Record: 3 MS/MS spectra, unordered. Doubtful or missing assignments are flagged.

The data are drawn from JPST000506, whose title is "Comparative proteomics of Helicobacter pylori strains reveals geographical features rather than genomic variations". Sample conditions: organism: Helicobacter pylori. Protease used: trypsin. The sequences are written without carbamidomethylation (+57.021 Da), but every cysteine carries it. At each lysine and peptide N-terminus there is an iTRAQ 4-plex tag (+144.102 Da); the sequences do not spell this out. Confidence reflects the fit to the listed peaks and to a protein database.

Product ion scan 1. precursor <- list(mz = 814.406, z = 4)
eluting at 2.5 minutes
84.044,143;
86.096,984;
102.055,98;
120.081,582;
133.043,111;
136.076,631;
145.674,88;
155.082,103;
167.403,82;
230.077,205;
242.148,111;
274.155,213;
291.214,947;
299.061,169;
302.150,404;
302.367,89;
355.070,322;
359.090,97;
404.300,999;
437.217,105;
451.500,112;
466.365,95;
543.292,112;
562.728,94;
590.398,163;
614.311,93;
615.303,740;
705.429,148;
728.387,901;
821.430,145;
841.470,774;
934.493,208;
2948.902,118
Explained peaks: 291.21 y1 | 404.30 y2 | 590.40 y4 | 705.43 y5 | 934.49 y7 | 615.30 b4 | 728.39 b5 | 841.47 b6 | 155.08 int PG | 230.08 int ND | 242.15 int LQ | 302.15 int PGF | 543.29 int PGFLQ | 84.04 immonium Q-NH3 | 86.10 immonium L/I | 120.08 immonium F | 133.04 immonium C(cam) | 136.08 immonium Y
Best hit: HFADLLPGFLQAVNDSCYQNDDSVLK
How sure: good
Calculated mass: 3253.5957 Da
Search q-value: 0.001

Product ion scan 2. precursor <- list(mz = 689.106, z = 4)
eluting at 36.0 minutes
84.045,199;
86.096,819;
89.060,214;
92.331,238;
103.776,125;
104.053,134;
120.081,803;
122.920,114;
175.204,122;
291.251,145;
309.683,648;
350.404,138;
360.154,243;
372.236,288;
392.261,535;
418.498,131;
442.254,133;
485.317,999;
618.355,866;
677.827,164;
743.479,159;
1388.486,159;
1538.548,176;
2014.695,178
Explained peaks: 392.26 y2 | 618.36 y4 | 309.68 y4++ | 372.24 b2 | 485.32 b3 | 360.15 int PFD | 84.05 immonium E-H2O | 86.10 immonium L/I | 104.05 immonium M | 120.08 immonium F
Best hit: NLIPFDQMTIEDLNEAFPETK
How sure: tentative

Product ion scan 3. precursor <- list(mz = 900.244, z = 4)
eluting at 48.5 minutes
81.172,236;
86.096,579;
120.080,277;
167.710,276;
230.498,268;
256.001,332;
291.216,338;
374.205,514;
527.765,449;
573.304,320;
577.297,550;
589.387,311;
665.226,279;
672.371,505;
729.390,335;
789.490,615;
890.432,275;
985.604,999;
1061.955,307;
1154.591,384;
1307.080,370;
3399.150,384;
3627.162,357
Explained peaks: 291.22 y1 | 589.39 y4 | 789.49 y6 | 985.60 y8 | 573.30 b4 | 672.37 b5 | 729.39 b6 | 86.10 immonium L/I
Best hit: GIEEVGPNNVPYIVATITSNSAGGQPVSLANLK
How sure: tentative